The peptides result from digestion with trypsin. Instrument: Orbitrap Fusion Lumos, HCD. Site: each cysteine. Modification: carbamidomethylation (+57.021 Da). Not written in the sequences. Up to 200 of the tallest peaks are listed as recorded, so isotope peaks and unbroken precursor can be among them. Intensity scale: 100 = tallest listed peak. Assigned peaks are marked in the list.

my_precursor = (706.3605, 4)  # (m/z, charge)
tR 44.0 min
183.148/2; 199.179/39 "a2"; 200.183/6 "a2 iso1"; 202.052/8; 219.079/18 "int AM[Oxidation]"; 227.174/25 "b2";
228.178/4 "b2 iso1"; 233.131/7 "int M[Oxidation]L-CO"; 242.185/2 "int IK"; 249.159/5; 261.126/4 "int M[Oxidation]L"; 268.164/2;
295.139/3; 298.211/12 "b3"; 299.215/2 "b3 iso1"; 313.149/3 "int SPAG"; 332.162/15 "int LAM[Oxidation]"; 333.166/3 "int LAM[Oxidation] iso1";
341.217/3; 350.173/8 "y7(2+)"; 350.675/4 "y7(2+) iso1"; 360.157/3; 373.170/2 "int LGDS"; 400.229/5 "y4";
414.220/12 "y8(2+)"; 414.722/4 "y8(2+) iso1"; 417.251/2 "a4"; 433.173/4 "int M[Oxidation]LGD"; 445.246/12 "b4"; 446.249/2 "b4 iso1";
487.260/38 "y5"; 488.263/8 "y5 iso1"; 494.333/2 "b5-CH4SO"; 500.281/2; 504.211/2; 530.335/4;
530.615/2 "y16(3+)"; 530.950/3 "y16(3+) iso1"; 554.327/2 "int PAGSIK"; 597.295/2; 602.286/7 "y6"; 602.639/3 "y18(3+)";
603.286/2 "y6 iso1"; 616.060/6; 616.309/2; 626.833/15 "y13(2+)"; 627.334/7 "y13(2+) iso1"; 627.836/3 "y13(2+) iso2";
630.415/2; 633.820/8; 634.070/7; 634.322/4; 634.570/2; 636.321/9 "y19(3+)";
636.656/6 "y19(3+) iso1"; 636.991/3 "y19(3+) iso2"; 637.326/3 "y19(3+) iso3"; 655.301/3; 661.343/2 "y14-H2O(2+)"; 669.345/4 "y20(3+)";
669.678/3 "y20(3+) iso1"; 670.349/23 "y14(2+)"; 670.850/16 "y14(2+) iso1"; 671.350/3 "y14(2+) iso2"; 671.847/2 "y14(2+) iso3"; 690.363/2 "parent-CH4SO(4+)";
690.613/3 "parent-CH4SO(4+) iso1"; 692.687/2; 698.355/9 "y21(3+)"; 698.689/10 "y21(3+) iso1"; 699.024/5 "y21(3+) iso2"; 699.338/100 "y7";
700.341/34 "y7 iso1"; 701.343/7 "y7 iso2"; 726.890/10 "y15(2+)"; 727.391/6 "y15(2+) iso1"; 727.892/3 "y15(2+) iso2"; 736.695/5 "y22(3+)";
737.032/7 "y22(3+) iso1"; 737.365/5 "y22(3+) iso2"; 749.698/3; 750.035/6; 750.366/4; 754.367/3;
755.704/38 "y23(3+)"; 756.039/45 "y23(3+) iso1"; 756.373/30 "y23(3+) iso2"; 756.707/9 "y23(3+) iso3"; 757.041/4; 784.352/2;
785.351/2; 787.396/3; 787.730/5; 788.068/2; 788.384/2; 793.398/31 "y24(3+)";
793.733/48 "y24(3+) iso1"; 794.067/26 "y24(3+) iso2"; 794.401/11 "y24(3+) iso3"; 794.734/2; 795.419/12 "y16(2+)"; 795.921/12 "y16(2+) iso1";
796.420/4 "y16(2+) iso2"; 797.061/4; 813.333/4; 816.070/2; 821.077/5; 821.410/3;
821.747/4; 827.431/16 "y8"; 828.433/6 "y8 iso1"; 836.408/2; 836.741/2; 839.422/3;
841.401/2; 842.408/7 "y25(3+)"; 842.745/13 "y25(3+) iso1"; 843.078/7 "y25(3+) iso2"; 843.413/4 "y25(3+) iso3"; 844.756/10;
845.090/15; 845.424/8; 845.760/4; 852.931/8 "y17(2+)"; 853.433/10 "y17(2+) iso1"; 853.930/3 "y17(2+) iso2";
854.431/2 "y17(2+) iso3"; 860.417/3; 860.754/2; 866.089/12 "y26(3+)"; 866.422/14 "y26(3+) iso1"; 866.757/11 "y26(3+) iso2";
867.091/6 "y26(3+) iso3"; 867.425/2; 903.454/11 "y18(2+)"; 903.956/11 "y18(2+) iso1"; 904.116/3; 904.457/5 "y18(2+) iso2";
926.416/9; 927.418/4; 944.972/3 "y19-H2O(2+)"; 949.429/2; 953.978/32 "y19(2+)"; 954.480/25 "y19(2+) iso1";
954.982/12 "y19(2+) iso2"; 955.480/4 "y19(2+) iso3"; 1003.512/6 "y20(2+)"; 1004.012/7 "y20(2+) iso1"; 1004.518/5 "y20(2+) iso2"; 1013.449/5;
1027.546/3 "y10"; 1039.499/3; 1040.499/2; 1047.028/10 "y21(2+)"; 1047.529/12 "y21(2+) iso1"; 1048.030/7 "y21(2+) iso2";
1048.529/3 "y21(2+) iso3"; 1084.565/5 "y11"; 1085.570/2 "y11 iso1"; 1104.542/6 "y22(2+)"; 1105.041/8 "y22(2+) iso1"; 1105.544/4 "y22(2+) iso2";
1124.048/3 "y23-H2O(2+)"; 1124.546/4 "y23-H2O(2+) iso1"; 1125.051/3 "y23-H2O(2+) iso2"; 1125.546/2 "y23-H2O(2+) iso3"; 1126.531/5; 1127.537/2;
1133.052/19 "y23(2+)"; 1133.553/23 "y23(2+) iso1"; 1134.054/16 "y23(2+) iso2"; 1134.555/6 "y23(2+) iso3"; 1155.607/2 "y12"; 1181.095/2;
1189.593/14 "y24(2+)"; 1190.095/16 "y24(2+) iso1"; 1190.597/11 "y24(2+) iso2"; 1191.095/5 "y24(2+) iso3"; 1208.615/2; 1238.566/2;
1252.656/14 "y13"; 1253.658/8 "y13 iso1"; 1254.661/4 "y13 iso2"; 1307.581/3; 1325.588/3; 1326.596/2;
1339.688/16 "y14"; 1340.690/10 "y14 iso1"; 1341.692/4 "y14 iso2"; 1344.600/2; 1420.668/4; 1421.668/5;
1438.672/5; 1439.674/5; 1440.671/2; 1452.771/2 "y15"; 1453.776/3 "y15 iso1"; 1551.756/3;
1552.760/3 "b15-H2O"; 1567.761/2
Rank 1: ILAM[Oxidation]LGDSVTTDHISPAGSIKPDSPAGR
Est. probability: 0.99
Chemical formula: C120H200N34O42S
Mass error: -5.3 ppm
Measured neutral mass: 2821.413 Da
Residues the ladder does not order: S19-I20, P25-R28